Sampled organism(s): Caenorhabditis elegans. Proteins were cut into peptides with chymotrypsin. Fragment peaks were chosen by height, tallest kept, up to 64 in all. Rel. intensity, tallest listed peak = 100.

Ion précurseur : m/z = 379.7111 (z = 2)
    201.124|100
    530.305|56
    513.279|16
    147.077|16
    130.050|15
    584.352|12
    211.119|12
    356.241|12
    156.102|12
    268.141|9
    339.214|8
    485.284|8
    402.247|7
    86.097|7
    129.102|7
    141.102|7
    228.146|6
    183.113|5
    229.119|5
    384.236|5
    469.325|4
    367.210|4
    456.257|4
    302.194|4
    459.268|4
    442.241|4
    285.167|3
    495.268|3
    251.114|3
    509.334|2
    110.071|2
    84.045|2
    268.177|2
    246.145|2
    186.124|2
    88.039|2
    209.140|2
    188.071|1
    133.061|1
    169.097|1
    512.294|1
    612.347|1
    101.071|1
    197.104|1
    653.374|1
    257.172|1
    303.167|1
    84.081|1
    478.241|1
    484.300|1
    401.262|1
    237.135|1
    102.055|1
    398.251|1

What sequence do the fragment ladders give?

For precursor m/z 379.7111 and charge 2+: neutral mass 757.408 Da.

y fragments, read from the C-terminus, starting with one water and one proton (19.018):
y1 147.077: +128.059 = Q
y2 246.145: +99.068 = V
y3 303.167: +57.022 = G
y4 459.268: +156.101 = R
y5 530.305: +71.037 = A
Beyond the last y ion, up to the whole peptide (MH+): 228.11 = a gap (could be D + L/I, or E + V, or M + P, in either order)

b series from the N-terminal end, starting value H+ (1.007):
b2 229.119: +228.112 = a gap (could be D + L/I, or E + V, or M + P, in either order)
b4 456.257: +227.138 = a gap (could be A + R, or L/I + N, or Q + V, in either order)
b5 513.279: +57.022 = G
b6 612.347: +99.068 = V
Delta (MH+ - H2O - last b): 128.06 = Q

The steps fix [228.112 Da]ARGVQ, where a mass stands for residues that they leave open.

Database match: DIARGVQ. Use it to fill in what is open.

- DI: calculated 228.111, observed 228.112
The whole peptide comes to 757.408 Da, against 757.408 measured.

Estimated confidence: confident
Assignments: y1 = 147.08, y2 = 246.15, y3 = 303.17, y4 = 459.27, y5 = 530.31, b2 = 229.12, b4 = 456.26, b5 = 513.28, b6 = 612.35, y1-NH3 = 130.05, y4-NH3 = 442.24, b5-H2O = 495.27, a1 = 88.04, a2 = 201.12, a5 = 485.28, a6 = 584.35, AR internal = 228.15, ARG internal = 285.17, ARGV internal = 384.24, IARG internal = 398.25, immonium Q-NH3 = 84.05, immonium L/I = 86.10, immonium Q = 101.07